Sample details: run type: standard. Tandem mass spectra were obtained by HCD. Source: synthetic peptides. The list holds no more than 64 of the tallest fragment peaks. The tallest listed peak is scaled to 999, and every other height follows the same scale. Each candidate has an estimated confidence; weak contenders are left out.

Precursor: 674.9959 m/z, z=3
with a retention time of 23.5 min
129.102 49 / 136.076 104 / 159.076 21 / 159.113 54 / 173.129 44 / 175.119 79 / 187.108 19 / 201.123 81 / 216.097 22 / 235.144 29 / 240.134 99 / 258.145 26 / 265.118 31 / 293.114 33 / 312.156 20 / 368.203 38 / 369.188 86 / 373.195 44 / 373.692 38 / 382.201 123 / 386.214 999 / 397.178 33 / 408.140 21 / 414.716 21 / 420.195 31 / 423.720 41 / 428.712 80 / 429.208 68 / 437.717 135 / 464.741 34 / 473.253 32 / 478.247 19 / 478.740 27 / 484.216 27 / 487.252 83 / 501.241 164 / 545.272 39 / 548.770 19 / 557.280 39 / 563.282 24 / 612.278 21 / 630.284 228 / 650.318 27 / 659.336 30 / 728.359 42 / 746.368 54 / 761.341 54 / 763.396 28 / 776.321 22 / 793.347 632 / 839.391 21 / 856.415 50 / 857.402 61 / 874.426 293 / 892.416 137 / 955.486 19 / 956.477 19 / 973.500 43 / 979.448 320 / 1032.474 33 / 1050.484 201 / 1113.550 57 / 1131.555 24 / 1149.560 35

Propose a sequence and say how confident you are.
LSEKSNSQVASVYEDPNR
Match confidence: 0.99

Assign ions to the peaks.
y1	175.119
y3	386.214
y4	501.241
y5	630.284
y6	793.347
y6++	397.178
y7	892.416
y8	979.448
y9	1050.484
y10	1149.560
b2	201.123
b6	659.336
b7	746.368
b7++	373.692
b8	874.426
b8++	437.717
b9	973.500
b9++	487.252
b11	1131.555
y3-H2O	368.203
y3-NH3	369.188
y4-NH3	484.216
y5-H2O	612.278
y6-NH3	776.321
y9-H2O	1032.474
b3-H2O	312.156
b7-H2O	728.359
b8-H2O	856.415
b8-NH3	857.402
b8-H2O++	428.712
b8-NH3++	429.208
b9-H2O	955.486
b9-NH3	956.477
b9-H2O++	478.247
b9-NH3++	478.740
b11-H2O	1113.550
b11-H2O++	557.280
a2	173.129
int AS	159.076
int SV-CO	159.113
int SV	187.108
int SQ	216.097
int EK-H2O	240.134
int EK	258.145
int YE-CO	265.118
int YE	293.114
int YED	408.140
immonium Y	136.076

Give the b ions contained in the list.
b2, b6, b7, b8, b9 and b11.

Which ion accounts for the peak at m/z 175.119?
The identity of the m/z 175.119 peak is y1: the last residue (R), charge 1+.